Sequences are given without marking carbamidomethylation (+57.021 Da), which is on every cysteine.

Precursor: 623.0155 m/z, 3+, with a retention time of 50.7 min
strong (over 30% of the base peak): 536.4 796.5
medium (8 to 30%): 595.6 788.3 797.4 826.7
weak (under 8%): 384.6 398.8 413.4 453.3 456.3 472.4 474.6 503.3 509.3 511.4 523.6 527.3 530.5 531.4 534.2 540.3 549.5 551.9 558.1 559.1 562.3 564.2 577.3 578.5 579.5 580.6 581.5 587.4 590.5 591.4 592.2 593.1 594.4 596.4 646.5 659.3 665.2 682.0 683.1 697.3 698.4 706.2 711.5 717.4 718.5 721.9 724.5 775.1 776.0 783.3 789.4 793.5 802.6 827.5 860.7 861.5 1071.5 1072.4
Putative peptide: KPNLPFVPGEEGVGTVVK, probability 90%
Precursor mass error: -0.2 ppm
Share of listed intensity explained: 50%
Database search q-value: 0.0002
Protein match: Quinone oxidoreductase (TCDM_00376, V5BXF0)
Neutral mass: 1866.025 Da
Annotated peaks: 536.4 = y11^2+, 796.5 = b7, 797.4 = b7 isotope, 788.3 = y8, 595.6 = b11-H2O^2+, 503.3 = y5, 1071.5 = y11, 789.4 = y8 isotope, 697.3 = b6, 453.3 = b4, 1072.4 = y11 isotope

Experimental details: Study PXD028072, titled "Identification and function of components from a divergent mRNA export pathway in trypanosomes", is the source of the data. The biological source of the sample is Trypanosoma cruzi Dm28c. Sample details: strain: Dm28c; genotype: wild type. Proteins were proteolysed with trypsin. MS used: LTQ Orbitrap XL ETD. The fragment scans are low resolution (about ±0.5 m/z).